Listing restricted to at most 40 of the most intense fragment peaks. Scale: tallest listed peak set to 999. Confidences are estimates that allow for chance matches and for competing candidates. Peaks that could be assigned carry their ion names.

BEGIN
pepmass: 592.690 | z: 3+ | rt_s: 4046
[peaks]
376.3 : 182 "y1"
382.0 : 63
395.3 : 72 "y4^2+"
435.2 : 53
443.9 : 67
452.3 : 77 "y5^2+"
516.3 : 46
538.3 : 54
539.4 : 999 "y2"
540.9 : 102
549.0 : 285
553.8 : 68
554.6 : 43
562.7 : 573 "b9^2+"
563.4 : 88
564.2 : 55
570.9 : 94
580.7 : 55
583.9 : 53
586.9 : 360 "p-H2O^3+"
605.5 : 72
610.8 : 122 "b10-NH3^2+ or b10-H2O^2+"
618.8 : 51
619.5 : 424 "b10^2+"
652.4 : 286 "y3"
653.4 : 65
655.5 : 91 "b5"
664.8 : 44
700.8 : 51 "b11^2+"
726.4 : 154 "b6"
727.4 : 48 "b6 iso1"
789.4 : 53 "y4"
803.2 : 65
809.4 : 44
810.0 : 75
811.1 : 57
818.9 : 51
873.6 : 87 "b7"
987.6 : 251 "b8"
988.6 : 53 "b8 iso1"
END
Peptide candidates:
  [+229.1629]-LGAALAFNHIYK[+229.1629], 0.99
Modified residues: a TMT 6/10/11-plex tag on the N-terminus and a TMT 6/10/11-plex tag on K12 | Molecular formula: C79[13C]8H136N18[15N]2O19 | Calculated mass: 1775.0500 Da | Intensity explained: 70% | Bond coverage: 7 of 11 | Organism: Mus musculus | Order not shown by the fragments: L1-L5

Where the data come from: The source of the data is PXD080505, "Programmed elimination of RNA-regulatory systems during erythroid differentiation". The study's record names Homo sapiens and Mus musculus. Experimental condition: material: sorted blood reticulocytes; method: TMT multiplexed, SPS-MS3 with FAIMS; fraction: BPRP fraction 01. The sample was digested using trypsin. Fragment ions were generated by CID. Fragment m/z values are accurate only to about 0.5.